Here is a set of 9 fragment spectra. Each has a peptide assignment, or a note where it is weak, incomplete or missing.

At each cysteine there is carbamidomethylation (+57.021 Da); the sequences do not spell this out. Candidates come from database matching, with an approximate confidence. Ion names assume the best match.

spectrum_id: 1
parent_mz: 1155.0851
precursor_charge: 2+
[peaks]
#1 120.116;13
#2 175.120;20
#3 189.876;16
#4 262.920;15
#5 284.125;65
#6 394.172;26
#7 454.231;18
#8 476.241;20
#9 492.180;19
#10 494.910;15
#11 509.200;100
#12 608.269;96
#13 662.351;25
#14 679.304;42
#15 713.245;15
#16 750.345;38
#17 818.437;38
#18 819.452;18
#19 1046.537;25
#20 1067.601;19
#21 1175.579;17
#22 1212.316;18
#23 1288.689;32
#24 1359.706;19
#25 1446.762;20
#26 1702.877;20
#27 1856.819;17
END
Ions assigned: 175.12 = y1 | 284.13 = int(PAD) | 394.17 = b4 | 454.23 = int(PADVA) | 476.24 = y4 | 492.18 = b5-NH3 | 509.20 = b5 | 608.27 = b6 | 662.35 = y6 | 679.30 = b7 | 750.35 = b8 | 818.44 = y8 | 1046.54 = y10 | 1175.58 = y11 | 1288.69 = y12 | 1359.71 = y13 | 1446.76 = y14
Suggested sequence: (pyro)-QNPADVAALSALEIDGVSVEATR
Estimated confidence: 99%
Other candidates: none close
Molecular formula: C98H161N27O37; Bond coverage: 14 of 22; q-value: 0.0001

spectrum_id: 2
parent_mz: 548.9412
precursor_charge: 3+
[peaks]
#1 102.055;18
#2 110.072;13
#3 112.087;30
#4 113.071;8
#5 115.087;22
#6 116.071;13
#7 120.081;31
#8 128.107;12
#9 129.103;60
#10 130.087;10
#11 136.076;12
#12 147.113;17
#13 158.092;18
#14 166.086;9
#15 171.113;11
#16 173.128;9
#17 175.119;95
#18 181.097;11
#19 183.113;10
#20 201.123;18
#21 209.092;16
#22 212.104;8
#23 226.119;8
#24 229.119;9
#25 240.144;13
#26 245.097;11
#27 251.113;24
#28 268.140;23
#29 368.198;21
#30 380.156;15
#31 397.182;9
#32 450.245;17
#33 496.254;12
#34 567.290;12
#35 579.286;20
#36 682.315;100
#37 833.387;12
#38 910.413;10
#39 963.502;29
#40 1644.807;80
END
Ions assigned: 102.06 = immonium E | 112.09 = immonium R-NH3 | 120.08 = immonium F | 158.09 = y1-NH3 | 171.11 = int(VA) | 175.12 = y1 | 201.12 = int(EV-CO) | 229.12 = int(EV) | 240.14 = a2 | 251.11 = b2-NH3 | 268.14 = b2 | 368.20 = y5^2 | 380.16 = b3-NH3 | 397.18 = b3 | 450.25 = y3 | 496.25 = b4 | 567.29 = b5 | 579.29 = y4 | 682.32 = b6 | 833.39 = y6-NH3 | 910.41 = b8 | 963.50 = y7 | 1644.81 = precursor
Suggested sequence: (pyro)-QREVADLDREFQR
Estimated confidence: 99%
Other candidates: none close
Molecular formula: C69H109N23O24; Bond coverage: 9 of 12; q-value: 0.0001

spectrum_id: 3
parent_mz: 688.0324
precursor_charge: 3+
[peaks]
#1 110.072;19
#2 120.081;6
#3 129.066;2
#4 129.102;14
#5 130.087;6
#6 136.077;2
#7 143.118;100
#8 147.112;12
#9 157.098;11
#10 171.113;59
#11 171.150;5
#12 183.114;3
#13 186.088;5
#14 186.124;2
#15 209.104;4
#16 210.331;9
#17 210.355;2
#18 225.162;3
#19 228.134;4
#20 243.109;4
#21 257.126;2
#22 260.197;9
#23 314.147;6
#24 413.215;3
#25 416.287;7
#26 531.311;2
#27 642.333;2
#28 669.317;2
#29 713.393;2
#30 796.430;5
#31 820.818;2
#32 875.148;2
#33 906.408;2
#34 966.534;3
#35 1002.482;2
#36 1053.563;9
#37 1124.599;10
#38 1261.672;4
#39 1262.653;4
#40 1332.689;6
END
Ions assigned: 110.07 = immonium H | 120.08 = immonium F | 129.07 = int(GA) | 129.10 = y1-H2O | 130.09 = y1-NH3 | 143.12 = a2 | 147.11 = y1 | 157.10 = int(VG) | 171.11 = b2 | 186.09 = int(AN) | 209.10 = int(AH) | 228.13 = int(VGA) | 243.11 = int(GAN) | 257.13 = int(ANA) | 260.20 = y2 | 314.15 = int(GANA) | 416.29 = y4 | 531.31 = y5 | 642.33 = y6-NH3 | 796.43 = y7 | 966.53 = y9 | 1053.56 = y10 | 1124.60 = y11 | 1261.67 = y12 | 1332.69 = y13
Suggested sequence: AVVGANAFAHASGIHQDGVLK
Estimated confidence: 99%
Other candidates: none close
Molecular formula: C91H144N28O27; Bond coverage: 11 of 20; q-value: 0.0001

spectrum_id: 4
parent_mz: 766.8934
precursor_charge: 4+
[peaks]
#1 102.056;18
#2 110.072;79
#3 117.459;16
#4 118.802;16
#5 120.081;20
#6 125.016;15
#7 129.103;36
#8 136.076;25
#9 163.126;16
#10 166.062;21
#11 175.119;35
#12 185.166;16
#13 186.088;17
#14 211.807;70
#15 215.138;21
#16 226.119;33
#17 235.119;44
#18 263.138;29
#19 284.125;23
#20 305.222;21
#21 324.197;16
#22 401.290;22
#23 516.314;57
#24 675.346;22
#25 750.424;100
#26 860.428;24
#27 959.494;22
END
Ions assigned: 102.06 = immonium E | 110.07 = immonium H | 175.12 = y1 | 186.09 = int(GQ) | 226.12 = int(GPA) | 235.12 = int(PH) | 284.13 = int(EGP) | 401.29 = y3 | 516.31 = y4 | 675.35 = b6 | 750.42 = y6 | 860.43 = b8 | 959.49 = b9
Suggested sequence: (pyro)-QVLVHDGQVVNKGEM(ox)IVEGPADPHDILR
Estimated confidence: 90%
Other candidates: none close
Molecular formula: C133H214N38O43S; Bond coverage: 7 of 27; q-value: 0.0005

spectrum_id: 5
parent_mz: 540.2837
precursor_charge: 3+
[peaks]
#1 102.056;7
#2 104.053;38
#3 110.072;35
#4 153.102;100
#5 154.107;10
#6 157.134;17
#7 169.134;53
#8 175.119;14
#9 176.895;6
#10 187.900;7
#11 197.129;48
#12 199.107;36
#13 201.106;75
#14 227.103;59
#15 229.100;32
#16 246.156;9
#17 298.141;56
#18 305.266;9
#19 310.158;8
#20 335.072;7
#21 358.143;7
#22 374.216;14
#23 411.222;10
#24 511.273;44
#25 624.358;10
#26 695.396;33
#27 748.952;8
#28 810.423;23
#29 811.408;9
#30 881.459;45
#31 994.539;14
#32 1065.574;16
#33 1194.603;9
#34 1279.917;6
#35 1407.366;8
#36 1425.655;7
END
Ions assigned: 102.06 = immonium E | 104.05 = immonium M | 110.07 = immonium H | 169.13 = a2 | 175.12 = y1 | 197.13 = b2 | 199.11 = int(PE-CO) | 201.11 = int(PM-CO) | 227.10 = int(PE) | 229.10 = int(PM) | 246.16 = y2 | 298.14 = int(PEA) | 310.16 = b3-H2O | 358.14 = int(MPE) | 374.22 = y3 | 411.22 = int(PEAL) | 511.27 = y4 | 624.36 = y5 | 695.40 = y6 | 810.42 = y7 | 881.46 = y8 | 994.54 = y9 | 1065.57 = y10
Suggested sequence: VPMPEALADAIHQAR
Estimated confidence: 99%
Other candidates: none close
Molecular formula: C70H115N21O21S; Bond coverage: 11 of 14; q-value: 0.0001

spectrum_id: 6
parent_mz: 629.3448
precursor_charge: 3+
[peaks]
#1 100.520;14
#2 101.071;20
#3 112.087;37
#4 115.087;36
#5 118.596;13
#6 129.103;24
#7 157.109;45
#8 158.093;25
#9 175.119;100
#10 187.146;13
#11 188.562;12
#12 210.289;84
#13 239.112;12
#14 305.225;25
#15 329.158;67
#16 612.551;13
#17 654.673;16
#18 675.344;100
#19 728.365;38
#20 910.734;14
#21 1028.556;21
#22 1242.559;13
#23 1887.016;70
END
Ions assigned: 101.07 = immonium Q | 112.09 = immonium R-NH3 | 157.11 = y1-H2O | 158.09 = y1-NH3 | 175.12 = y1 | 329.16 = b3 | 675.34 = y7 | 728.37 = b7 | 1028.56 = y10-NH3
Suggested sequence: RGDATQVLTLRPGATSSR
Estimated confidence: 60%
Other candidates: none close

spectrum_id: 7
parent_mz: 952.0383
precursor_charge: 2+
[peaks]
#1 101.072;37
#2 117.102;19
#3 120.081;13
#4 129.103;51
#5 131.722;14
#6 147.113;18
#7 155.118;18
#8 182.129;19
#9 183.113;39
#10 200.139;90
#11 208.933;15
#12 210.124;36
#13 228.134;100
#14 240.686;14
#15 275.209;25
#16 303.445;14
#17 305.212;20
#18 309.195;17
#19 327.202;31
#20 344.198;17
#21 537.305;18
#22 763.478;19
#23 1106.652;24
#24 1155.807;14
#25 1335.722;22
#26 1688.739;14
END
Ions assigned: 101.07 = a1 | 120.08 = immonium F | 129.10 = y1-H2O | 147.11 = y1 | 200.14 = a2 | 210.12 = b2-H2O | 228.13 = b2 | 275.21 = y2 | 309.20 = b3-H2O | 327.20 = b3 | 344.20 = int(PFV) | 537.31 = y4 | 763.48 = y6 | 1106.65 = y9 | 1335.72 = y11
Suggested sequence: QVVQLDNPFVLLFDKK
Estimated confidence: 99%
Other candidates: none close
Molecular formula: C90H143N21O24; Bond coverage: 8 of 15; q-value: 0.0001

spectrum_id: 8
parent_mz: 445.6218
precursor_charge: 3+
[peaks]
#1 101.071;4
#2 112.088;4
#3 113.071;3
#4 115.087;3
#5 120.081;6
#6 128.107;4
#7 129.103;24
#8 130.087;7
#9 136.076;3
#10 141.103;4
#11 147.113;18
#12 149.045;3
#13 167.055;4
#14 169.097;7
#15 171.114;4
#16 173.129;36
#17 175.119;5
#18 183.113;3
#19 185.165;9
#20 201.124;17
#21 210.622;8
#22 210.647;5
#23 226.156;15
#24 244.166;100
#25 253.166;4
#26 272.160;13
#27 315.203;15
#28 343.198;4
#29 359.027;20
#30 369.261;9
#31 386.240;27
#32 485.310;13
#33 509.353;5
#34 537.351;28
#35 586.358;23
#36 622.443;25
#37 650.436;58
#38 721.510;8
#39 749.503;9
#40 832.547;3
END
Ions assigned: 112.09 = immonium R-NH3 | 129.10 = y1-H2O | 130.09 = y1-NH3 | 141.10 = int(PA-CO) | 147.11 = y1 | 169.10 = int(PA) | 171.11 = int(VA) | 173.13 = int(VT-CO) | 183.11 = int(VT-H2O) | 185.17 = a2 | 201.12 = int(VT) | 226.16 = y2-H2O | 244.17 = y2 | 272.16 = int(TVA) | 315.20 = y3 | 343.20 = int(TVAA) | 369.26 = b3 | 386.24 = y4 | 485.31 = y5 | 509.35 = a5 | 537.35 = b5 | 586.36 = y6 | 622.44 = a6 | 650.44 = b6 | 721.51 = a7 | 749.50 = b7 | 832.55 = b8-H2O
Suggested sequence: VLRPALVTVAAPK
Estimated confidence: 99%
Other candidates: none close
Molecular formula: C62H111N17O15; Bond coverage: 9 of 12; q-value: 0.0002

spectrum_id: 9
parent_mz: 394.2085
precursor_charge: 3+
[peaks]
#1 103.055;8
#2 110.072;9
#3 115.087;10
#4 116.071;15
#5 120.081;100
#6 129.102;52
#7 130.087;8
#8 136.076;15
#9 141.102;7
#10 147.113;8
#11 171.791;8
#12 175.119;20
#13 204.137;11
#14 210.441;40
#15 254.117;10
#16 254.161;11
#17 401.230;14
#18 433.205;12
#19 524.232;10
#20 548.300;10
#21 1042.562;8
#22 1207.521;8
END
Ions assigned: 120.08 = immonium F | 175.12 = y1 | 254.16 = b2 | 401.23 = b3 | 433.21 = y3 | 548.30 = b4
Suggested sequence: RPFFSLEER
Estimated confidence: 98%
Other candidates: none close
Molecular formula: C54H81N15O15; Bond coverage: 5 of 8; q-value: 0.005

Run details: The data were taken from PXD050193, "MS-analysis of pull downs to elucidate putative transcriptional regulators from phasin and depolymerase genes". Material from Cupriavidus necator H16 was analysed. The protease here was trypsin. Mass spectrometer used: Q Exactive HF. Fragments with a clear isotope pattern were recalculated as singly charged ions.